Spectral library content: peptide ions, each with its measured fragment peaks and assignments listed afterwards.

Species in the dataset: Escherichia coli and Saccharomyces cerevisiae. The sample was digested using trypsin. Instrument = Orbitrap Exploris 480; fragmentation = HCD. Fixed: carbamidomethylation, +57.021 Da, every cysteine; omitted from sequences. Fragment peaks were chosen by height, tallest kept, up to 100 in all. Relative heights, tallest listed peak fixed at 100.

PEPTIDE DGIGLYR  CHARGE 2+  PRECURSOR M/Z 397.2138
120.081  1%,
123.117  3%,
136.076  7% imm(Y),
143.118  7% internal GI-CO,
145.061  5% a2,
158.092  2% y1-NH3,
171.112  3% internal GI,
172.071  3%,
173.056  7% b2,
175.119  12% y1,
184.134  1%,
202.107  2%,
206.093  2%,
216.123  1%,
223.108  2%,
240.134  7%,
258.144  3% a3,
284.683  2%,
286.141  2% b3,
321.156  10% y2-NH3,
338.182  9% y2,
388.209  1% precursor-H2O^2+,
451.266  7% y3,
473.252  2%,
491.261  3% y4-NH3,
508.288  100% y4,
621.376  6% y5,
678.394  1% y6,
688.380  2%
Confidence in the match: firm, 99%

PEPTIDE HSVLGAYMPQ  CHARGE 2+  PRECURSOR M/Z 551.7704
120.081  12%,
129.065  2% y1-H2O,
129.103  4%,
130.050  5% y1-NH3,
130.066  13%,
131.081  2%,
132.081  9%,
136.076  8% imm(Y),
145.097  2%,
147.076  22% y1,
147.112  3%,
155.081  2%,
156.078  2%,
157.061  3%,
159.075  3%,
159.092  45%,
169.135  3%,
170.060  9%,
171.077  7%,
171.149  5%,
173.093  2%,
173.129  2%,
175.071  2%,
175.119  6%,
186.040  2%,
187.087  3%,
199.144  2%,
199.181  6%,
202.083  2%,
219.079  10%,
225.099  9% b2,
227.103  6% y2-NH3,
227.176  3%,
241.132  3%,
244.129  100% y2,
247.074  5%,
251.150  2%,
253.094  3%,
258.163  3%,
262.151  2%,
270.649  3%,
284.139  2%,
288.203  17%,
304.097  6%,
310.151  3%,
324.167  4% b3,
327.191  2%,
375.172  4% y3,
377.458  2%,
403.232  3%,
429.235  2%,
437.254  3% b4,
451.711  2%,
473.219  2%,
488.242  2%,
494.272  3% b5,
494.758  2%,
537.316  2% a6,
540.290  9%,
547.296  3% b6-H2O,
565.310  12% b6,
570.267  2%,
581.341  3%,
615.291  2%,
619.290  2%,
630.271  4%,
630.957  3%,
632.300  2%,
636.962  2%,
653.374  5%,
679.805  2%,
680.318  4%,
700.378  6% a7,
710.366  5% b7-H2O,
711.343  2%,
728.376  15% b7,
729.367  8%,
783.413  3%,
800.451  2%,
816.358  2%,
822.881  2%,
840.430  2%,
841.401  2% b8-H2O,
843.407  2%,
845.366  3%,
853.376  2%,
857.462  11%,
858.449  3%,
859.411  7% b8,
861.893  3%,
890.940  2%,
896.404  2%,
896.898  2%,
905.409  2%,
916.397  6%,
945.939  3%,
955.450  2%,
966.452  2%,
997.478  2%,
1016.580  2%
Confidence in the match: firm, 99%

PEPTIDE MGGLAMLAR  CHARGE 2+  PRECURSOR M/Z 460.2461
120.081  9%,
129.102  5%,
136.076  5%,
143.118  9%,
147.113  3%,
148.604  3%,
161.075  9% a2,
173.094  4%,
175.118  24% y1,
185.130  4% internal LA,
189.069  28% b2,
200.139  5%,
200.591  4%,
228.134  7% internal GGL,
229.131  8% y2-NH3,
246.090  38% b3,
246.156  4% y2,
261.160  4%,
271.177  7%,
316.167  5% internal LAM,
331.181  13%,
342.213  8% y3-NH3,
348.141  4%,
359.241  13% y3,
411.694  4%,
416.263  5%,
443.264  4%,
490.280  30% y4,
498.230  4%,
561.316  69% y5,
674.413  10%,
725.325  6%,
731.426  35% y7,
751.974  3%,
788.443  100% y8,
788.612  6%,
798.431  5%,
822.384  9%
Confidence in the match: firm, 99%